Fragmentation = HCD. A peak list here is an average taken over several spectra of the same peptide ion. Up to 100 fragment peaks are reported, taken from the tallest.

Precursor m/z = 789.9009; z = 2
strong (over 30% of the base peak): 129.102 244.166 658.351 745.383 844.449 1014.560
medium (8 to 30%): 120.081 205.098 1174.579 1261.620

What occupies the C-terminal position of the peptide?
K, lysine.

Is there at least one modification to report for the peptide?
Yes (carbamidomethylation on C5).

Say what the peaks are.
658.351  y5
745.383  y6
844.449  y7
1014.560  y9
1174.579  y10
1261.620  y11
205.098  b2
129.102  y1-H2O
120.081  imm(F)

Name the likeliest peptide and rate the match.
FGLSC(+57.02)GLVSPEREK
Probability: 99%

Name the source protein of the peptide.
N-succinylglutamate 5-semialdehyde dehydrogenase (astD, P76217), residues 401 to 414.

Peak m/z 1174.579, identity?
What appears at m/z 1174.579 is y10, namely the last 10 residues (CGLVSPEREK), charge 1+.

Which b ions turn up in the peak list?
b2.

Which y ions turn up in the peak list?
y5, y6, y7, y9, y10 and y11.